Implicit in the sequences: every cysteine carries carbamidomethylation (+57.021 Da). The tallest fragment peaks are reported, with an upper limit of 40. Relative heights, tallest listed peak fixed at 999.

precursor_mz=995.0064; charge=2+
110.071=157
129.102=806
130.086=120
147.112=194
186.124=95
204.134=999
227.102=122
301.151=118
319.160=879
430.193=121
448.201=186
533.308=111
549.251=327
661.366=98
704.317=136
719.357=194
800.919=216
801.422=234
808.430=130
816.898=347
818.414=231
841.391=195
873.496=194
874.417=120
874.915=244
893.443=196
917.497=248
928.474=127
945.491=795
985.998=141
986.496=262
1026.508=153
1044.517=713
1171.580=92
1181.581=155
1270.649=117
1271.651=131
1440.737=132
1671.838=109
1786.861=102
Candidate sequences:
1. KLYGAQFHPEVGLTEN(+0.98)GK (prob. 0.99)
Mods: deamidation on N16
Chemical formula: C90H137N23O28
Calculated mass: 1988.0003 Da
Mass error: -1.1 ppm
Intensity explained: 83%
Bond coverage: 12 of 17
From protein: GMP synthase [glutamine-hydrolyzing] (GMPS, P49915)
Neutral mass: 1987.998 Da
Residues the ladder does not order: K1-L2, Y3-A5, P9-E10, G12-L13
Marked peaks: y1 at 147.112; y2 at 204.134; y3 at 319.160; y4 at 448.201; y5 at 549.251; y7 at 719.357; y8 at 818.414; y10 at 1044.517; y11 at 1181.581; y16²⁺ at 874.417; b5 at 533.308; b6 at 661.366; b7 at 808.430; b8 at 945.491; b10 at 1171.580; b11 at 1270.649; b16²⁺ at 893.443; y1-H2O at 129.102; y1-NH3 at 130.086; y2-H2O at 186.124; y3-H2O at 301.151; y4-H2O at 430.193; y10-H2O at 1026.508; b8-NH3 at 928.474; a8 at 917.497; prec-H2O²⁺ at 985.998; prec-NH3²⁺ at 986.496; int. PE at 227.102; imm(H) at 110.071; y16²⁺ 13C at 874.915; b11 13C at 1271.651

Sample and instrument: Sample origin: Homo sapiens. Experimental condition: run type: fraction series; strain: HCCLM3; material: cells; health: hepatocellular carcinoma; method: Q Exactive, data-dependent LC-MS/MS. Peptide fragmentation: HCD.